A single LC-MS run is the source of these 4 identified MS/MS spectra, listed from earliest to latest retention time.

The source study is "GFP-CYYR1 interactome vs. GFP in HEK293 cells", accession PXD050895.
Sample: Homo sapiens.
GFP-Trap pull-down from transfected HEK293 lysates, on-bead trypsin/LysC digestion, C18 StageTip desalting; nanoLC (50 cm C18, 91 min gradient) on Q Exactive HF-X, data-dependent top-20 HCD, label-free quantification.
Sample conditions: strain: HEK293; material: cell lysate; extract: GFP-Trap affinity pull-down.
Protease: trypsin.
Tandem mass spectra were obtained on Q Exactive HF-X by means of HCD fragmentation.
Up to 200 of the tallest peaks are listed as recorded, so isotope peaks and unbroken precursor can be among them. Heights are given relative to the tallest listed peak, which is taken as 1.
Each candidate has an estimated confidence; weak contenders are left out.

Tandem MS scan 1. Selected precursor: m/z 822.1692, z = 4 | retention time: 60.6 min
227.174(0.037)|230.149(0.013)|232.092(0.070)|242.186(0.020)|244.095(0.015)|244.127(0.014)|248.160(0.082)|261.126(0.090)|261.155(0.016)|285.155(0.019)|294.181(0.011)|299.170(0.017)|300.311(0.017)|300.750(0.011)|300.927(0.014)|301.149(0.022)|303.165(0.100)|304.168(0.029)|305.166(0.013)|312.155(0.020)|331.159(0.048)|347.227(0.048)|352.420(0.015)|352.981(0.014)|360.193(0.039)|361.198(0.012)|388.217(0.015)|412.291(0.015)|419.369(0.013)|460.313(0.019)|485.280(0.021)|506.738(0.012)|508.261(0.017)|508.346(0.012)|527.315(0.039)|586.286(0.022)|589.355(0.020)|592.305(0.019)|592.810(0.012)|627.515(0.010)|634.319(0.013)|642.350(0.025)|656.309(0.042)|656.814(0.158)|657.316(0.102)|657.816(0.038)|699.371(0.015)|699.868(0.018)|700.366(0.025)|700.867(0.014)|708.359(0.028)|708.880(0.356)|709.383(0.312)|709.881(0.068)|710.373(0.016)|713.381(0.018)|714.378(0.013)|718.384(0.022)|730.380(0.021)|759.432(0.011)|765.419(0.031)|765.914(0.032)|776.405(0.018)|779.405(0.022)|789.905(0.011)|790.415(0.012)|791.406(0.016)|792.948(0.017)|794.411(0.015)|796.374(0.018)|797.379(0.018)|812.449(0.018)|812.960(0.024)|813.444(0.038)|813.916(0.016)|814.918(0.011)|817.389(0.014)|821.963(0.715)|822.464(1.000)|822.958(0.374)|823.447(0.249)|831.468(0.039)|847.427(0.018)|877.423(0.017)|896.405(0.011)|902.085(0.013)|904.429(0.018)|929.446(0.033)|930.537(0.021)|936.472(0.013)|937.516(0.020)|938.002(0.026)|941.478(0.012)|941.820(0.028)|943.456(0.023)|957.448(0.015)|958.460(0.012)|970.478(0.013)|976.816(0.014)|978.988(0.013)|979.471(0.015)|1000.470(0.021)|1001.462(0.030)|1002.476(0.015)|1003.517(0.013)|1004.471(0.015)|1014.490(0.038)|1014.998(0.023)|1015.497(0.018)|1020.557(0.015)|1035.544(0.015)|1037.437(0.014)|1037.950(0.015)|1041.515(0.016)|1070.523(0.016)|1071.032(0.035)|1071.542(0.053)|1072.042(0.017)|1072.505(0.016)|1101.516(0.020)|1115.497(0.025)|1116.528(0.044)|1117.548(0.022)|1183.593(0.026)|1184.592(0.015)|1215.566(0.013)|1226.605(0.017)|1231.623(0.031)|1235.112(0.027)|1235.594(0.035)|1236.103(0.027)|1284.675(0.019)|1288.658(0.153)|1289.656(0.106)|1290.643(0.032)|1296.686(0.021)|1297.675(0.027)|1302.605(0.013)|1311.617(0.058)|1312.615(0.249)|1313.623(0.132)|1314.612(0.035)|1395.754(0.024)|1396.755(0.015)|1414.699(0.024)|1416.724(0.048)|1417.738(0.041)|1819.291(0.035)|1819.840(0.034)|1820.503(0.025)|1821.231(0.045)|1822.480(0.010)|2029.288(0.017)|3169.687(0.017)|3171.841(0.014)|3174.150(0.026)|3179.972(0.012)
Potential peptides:
#1 IM(+15.99)VVGSTINDVLAVNTPKDAAQQDAKAEENK (prob. 90%)
Monoisotopic mass: 3284.6558 Da | Share of listed intensity explained: 8% | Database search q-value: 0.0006 | Stretches of unproven order: I1-M2, V4-I8, N9-V11, N15-D19, A20-Q23, D24-A25, K26-E29, N30-K31
Labelled peaks: 261.16 is y2 | 718.38 is y6 | 904.43 is y8 | 1302.61 is y12 | 929.45 is y17(2+) | 978.99 is y18(2+) | 1014.49 is y19(2+) | 1071.03 is y20(2+) | 1235.11 is y23(2+) | 261.13 is b2 | 360.19 is b3 | 1284.68 is b25(2+) | 244.13 is y2-NH3 | 700.37 is y6-H2O | 970.48 is y18-NH3(2+) | 1226.61 is y23-NH3(2+) | 361.20 is b3 isotope | 1015.00 is y19(2+) isotope | 1015.50 is y19(2+) 2nd isotope | 1071.54 is y20(2+) isotope | 1072.04 is y20(2+) 2nd isotope
Looks chimeric with: LIKGDGEVLEEIVTK, charge 2, m/z 821.97; its peaks: 227.17 is b2 | 248.16 is y2 | 347.23 is y3 | 412.29 is b4 | 460.31 is y4 | 527.32 is b5 | 589.36 is y5 | 713.38 is b7 | 812.45 is b8 | 1288.66 is y12

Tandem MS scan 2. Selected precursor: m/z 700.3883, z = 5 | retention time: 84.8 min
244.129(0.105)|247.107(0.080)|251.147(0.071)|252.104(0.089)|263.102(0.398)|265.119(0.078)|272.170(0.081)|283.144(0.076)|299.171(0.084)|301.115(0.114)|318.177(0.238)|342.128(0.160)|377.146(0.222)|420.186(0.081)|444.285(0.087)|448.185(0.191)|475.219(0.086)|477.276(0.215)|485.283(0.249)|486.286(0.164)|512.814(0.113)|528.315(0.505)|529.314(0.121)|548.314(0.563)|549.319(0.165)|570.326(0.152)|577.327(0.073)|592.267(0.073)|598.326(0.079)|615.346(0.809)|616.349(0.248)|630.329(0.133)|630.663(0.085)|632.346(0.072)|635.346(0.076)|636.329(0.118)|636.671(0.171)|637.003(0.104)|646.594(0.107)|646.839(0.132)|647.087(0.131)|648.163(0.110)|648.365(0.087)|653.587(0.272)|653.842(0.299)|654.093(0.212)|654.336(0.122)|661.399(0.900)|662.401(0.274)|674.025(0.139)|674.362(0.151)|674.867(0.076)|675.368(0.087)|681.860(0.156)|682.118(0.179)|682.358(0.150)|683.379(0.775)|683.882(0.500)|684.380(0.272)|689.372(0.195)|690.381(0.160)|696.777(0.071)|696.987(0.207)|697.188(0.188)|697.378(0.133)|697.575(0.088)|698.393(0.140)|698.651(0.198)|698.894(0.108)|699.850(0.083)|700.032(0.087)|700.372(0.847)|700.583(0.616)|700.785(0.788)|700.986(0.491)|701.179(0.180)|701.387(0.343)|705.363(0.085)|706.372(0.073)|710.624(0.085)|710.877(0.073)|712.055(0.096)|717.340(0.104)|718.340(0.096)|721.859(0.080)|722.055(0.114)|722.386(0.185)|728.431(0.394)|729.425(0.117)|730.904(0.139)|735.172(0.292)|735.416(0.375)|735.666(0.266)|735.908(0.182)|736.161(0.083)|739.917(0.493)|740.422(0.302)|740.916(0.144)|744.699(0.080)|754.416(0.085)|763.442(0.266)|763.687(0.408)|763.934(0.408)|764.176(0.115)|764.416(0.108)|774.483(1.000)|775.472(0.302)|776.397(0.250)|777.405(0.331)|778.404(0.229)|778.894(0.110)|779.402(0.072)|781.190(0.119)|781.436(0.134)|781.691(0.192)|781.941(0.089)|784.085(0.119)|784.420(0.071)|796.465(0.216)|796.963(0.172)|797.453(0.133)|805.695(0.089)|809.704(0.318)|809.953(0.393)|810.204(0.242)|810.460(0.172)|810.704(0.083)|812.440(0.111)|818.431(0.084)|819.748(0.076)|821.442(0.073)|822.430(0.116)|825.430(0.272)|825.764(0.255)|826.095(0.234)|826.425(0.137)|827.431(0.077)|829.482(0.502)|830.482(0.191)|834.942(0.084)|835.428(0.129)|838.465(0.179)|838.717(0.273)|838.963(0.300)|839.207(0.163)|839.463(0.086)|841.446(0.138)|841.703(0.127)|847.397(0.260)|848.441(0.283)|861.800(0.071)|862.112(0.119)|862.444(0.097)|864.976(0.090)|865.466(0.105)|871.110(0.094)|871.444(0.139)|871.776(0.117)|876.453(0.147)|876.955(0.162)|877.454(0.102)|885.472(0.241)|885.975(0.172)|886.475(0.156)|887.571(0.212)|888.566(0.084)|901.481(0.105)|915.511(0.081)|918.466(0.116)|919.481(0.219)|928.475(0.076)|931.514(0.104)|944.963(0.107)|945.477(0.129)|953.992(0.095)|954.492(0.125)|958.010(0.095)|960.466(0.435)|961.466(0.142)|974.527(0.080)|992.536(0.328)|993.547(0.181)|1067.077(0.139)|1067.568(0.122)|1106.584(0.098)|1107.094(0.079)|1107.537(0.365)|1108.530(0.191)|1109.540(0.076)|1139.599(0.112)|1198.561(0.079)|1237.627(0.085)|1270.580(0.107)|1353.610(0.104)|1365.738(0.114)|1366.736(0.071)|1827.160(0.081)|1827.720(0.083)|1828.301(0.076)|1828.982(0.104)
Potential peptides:
#1 FDNALFHAERAIGIITHILPEDHLLLASSKR (prob. 90%)
Monoisotopic mass: 3496.8943 Da | Share of listed intensity explained: 33% | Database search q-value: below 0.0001 | Stretches of unproven order: F1-D2, L5-G13, P20-E21, S28-R31
Labelled peaks: 477.28 is y4 | 548.31 is y5 | 661.40 is y6 | 774.48 is y7 | 887.57 is y8 | 444.29 is y8(2+) | 512.81 is y9(2+) | 570.33 is y10(2+) | 1365.74 is y12 | 683.38 is y12(2+) | 739.92 is y13(2+) | 796.47 is y14(2+) | 864.98 is y15(2+) | 915.51 is y16(2+) | 648.37 is y17(3+) | 263.10 is b2 | 377.15 is b3 | 448.19 is b4 | 721.86 is b13(2+) | 834.94 is b15(2+) | 885.47 is b16(2+) | 953.99 is b17(2+) | 636.33 is b17(3+) | 674.03 is b18(3+) | 1067.08 is b19(2+) | 1237.63 is b22(2+) | 825.43 is b22(3+) | 871.11 is b23(3+) | 730.90 is y13-H2O(2+) | 876.45 is b16-H2O(2+) | 945.48 is b17-NH3(2+) | 1106.58 is b20-H2O(2+) | 420.19 is a4 | 696.78 is precursor-H2O(5+) | 696.99 is precursor-NH3(5+) | 299.17 is internal NAL | 301.12 is internal DNA | 342.13 is internal PED | 592.27 is internal PEDHL | 549.32 is y5 isotope | 662.40 is y6 isotope | 674.36 is b18(3+) isotope | 683.88 is y12(2+) isotope | 684.38 is y12(2+) 2nd isotope | 697.19 is precursor-NH3(5+) isotope | 740.42 is y13(2+) isotope | 796.96 is y14(2+) isotope | 825.76 is b22(3+) isotope | 826.10 is b22(3+) 2nd isotope | 826.43 is b22(3+) 3rd isotope | 871.44 is b23(3+) isotope | 871.78 is b23(3+) 2nd isotope | 876.96 is b16-H2O(2+) isotope | 877.45 is b16-H2O(2+) 2nd isotope | 885.98 is b16(2+) isotope | 886.48 is b16(2+) 2nd isotope | 954.49 is b17(2+) isotope | 1107.09 is b20-H2O(2+) isotope | 1366.74 is y12 isotope

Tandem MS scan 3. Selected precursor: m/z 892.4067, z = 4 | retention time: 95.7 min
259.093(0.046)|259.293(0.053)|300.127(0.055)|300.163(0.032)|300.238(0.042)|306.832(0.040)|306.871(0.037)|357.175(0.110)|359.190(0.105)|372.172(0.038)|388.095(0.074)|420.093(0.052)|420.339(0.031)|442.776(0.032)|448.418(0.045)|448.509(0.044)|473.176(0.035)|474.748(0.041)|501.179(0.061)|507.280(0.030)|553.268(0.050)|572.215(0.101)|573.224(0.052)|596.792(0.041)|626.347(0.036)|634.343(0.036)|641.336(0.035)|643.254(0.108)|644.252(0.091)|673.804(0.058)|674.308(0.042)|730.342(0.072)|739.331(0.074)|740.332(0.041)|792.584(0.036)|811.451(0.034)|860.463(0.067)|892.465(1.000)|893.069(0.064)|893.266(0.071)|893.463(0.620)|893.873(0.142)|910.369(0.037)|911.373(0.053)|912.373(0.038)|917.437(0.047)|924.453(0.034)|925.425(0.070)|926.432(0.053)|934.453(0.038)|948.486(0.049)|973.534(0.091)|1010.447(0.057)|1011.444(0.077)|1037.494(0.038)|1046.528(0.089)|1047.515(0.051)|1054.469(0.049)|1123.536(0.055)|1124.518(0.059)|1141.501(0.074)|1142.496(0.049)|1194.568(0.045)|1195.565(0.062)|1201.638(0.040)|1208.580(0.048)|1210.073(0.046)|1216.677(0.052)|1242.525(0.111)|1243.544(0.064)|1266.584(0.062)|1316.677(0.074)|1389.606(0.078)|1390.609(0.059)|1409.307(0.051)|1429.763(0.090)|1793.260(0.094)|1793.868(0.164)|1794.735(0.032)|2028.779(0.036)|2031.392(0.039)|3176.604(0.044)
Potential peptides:
#1 (+42.01)-MNGQLNGFHEAFIEEGTFLFTSESVGEGHPDK (prob. 90%)
Monoisotopic mass: 3565.6096 Da | Share of listed intensity explained: 12% | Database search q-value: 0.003 | Stretches of unproven order: M1-Q4, L5-L19, F20-T21, S24-V25, G26-E27, G28-H29, P30-K32
Labelled peaks: 359.19 is y3 | 553.27 is y5 | 739.33 is y7 | 925.43 is y9 | 1054.47 is y10 | 1141.50 is y11 | 1389.61 is y13 | 473.18 is b4 | 740.33 is y7 isotope | 926.43 is y9 isotope | 1142.50 is y11 isotope | 1390.61 is y13 isotope

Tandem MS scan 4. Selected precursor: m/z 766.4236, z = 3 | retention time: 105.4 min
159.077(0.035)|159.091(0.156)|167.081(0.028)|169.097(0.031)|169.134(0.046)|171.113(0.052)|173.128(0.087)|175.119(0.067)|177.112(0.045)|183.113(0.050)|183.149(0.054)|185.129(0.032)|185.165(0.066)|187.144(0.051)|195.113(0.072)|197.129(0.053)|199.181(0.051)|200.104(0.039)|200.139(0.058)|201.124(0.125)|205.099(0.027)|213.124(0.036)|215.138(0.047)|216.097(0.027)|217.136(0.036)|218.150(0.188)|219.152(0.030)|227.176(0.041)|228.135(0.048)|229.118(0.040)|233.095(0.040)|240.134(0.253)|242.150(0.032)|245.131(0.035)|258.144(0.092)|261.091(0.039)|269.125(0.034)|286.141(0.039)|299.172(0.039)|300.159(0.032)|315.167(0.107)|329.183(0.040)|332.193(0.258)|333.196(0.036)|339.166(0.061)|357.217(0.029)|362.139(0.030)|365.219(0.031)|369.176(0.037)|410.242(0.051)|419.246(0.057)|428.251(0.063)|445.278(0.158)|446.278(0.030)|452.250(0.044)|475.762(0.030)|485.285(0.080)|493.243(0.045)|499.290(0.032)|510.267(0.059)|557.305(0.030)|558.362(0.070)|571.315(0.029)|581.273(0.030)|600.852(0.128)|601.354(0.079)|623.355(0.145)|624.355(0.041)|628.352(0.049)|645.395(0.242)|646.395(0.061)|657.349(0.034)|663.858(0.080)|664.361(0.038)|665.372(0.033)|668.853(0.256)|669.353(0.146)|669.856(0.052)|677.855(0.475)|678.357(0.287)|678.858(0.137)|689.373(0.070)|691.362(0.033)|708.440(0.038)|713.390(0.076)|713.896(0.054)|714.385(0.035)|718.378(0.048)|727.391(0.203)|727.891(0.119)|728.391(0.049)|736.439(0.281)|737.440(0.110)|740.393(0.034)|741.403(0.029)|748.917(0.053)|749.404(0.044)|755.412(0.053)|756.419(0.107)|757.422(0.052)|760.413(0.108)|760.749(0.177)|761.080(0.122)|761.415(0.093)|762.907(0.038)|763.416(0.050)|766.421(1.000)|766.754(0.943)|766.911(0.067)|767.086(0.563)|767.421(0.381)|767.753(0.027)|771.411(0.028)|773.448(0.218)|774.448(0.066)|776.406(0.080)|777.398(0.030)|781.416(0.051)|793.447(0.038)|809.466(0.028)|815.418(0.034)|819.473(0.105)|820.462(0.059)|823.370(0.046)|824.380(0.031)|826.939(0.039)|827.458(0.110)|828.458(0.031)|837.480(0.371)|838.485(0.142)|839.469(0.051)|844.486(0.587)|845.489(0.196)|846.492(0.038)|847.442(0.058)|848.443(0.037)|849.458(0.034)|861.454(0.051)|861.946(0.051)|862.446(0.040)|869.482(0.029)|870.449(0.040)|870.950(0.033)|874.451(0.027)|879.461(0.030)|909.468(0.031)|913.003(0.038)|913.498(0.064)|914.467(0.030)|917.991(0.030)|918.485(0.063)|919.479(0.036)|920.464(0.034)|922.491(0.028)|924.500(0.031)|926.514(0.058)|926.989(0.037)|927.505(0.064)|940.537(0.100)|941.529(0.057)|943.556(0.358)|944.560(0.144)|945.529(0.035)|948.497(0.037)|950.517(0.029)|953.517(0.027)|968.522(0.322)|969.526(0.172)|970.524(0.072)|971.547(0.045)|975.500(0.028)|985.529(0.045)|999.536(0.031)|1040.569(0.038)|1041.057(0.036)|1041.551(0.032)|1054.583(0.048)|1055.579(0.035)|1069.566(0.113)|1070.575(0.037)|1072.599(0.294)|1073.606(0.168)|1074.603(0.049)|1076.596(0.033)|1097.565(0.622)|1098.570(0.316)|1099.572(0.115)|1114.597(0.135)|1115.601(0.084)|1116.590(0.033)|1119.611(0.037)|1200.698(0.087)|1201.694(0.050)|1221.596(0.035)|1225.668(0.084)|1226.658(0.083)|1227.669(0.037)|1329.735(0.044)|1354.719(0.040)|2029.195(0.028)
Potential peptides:
#1 (-17.03)-QLREILTMEKEVAQSLLNAK (prob. 99%)
Monoisotopic mass: 2296.2461 Da | Share of listed intensity explained: 77% | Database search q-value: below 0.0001 | Stretches of unproven order: Q1-E4, A19-K20
Labelled peaks: 218.15 is y2 | 332.19 is y3 | 445.28 is y4 | 558.36 is y5 | 645.40 is y6 | 773.45 is y7 | 844.49 is y8 | 943.56 is y9 | 1072.60 is y10 | 1200.70 is y11 | 600.85 is y11(2+) | 1329.74 is y12 | 781.42 is y14(2+) | 510.27 is b4 | 623.36 is b5 | 736.44 is b6 | 837.48 is b7 | 419.25 is b7(2+) | 968.52 is b8 | 1097.57 is b9 | 1225.67 is b10 | 1354.72 is b11 | 677.86 is b11(2+) | 727.39 is b12(2+) | 762.91 is b13(2+) | 826.94 is b14(2+) | 870.45 is b15(2+) | 926.99 is b16(2+) | 1040.57 is b18(2+) | 200.14 is y2-H2O | 201.12 is y2-NH3 | 315.17 is y3-NH3 | 428.25 is y4-NH3 | 756.42 is y7-NH3 | 827.46 is y8-NH3 | 1054.58 is y10-H2O | 493.24 is b4-NH3 | 819.47 is b7-H2O | 820.46 is b7-NH3 | 410.24 is b7-H2O(2+) | 950.52 is b8-H2O | 475.76 is b8-H2O(2+) | 668.85 is b11-H2O(2+) | 718.38 is b12-H2O(2+) | 861.45 is b15-H2O(2+) | 917.99 is b16-H2O(2+) | 918.49 is b16-NH3(2+) | 197.13 is a2 | 708.44 is a6 | 1069.57 is a9 | 760.41 is precursor-H2O(3+) | 760.75 is precursor-NH3(3+) | 766.42 is precursor(3+) | 171.11 is internal VA | 187.14 is internal LT-CO | 199.18 is internal IL-CO | 200.10 is internal AQ | 205.10 is internal TM-CO | 215.14 is internal LT | 216.10 is internal QS | 227.18 is internal IL | 228.14 is internal LN | 229.12 is internal EV | 233.10 is internal TM | 240.13 is internal EK-H2O | 258.14 is internal EK | 261.09 is internal ME | 299.17 is internal VAQ | 329.18 is internal QSL | 362.14 is internal TME | 219.15 is y2 isotope | 333.20 is y3 isotope | 446.28 is y4 isotope | 601.35 is y11(2+) isotope | 624.36 is b5 isotope | 646.40 is y6 isotope | 669.35 is b11-H2O(2+) isotope | 669.86 is b11-H2O(2+) 2nd isotope | 678.36 is b11(2+) isotope | 678.86 is b11(2+) 2nd isotope | 727.89 is b12(2+) isotope | 728.39 is b12(2+) 2nd isotope | 737.44 is b6 isotope | 757.42 is y7-NH3 isotope | 761.08 is precursor-NH3(3+) isotope | 761.42 is precursor-NH3(3+) 2nd isotope | 766.75 is precursor(3+) isotope | 767.09 is precursor(3+) 2nd isotope | 767.42 is precursor(3+) 3rd isotope | 774.45 is y7 isotope | 828.46 is y8-NH3 isotope | 838.49 is b7 isotope | 845.49 is y8 isotope | 846.49 is y8 2nd isotope | 870.95 is b15(2+) isotope | 944.56 is y9 isotope | 969.53 is b8 isotope | 970.52 is b8 2nd isotope | 1055.58 is y10-H2O isotope | 1070.58 is a9 isotope | 1073.61 is y10 isotope | 1074.60 is y10 2nd isotope | 1098.57 is b9 isotope | 1099.57 is b9 2nd isotope | 1201.69 is y11 isotope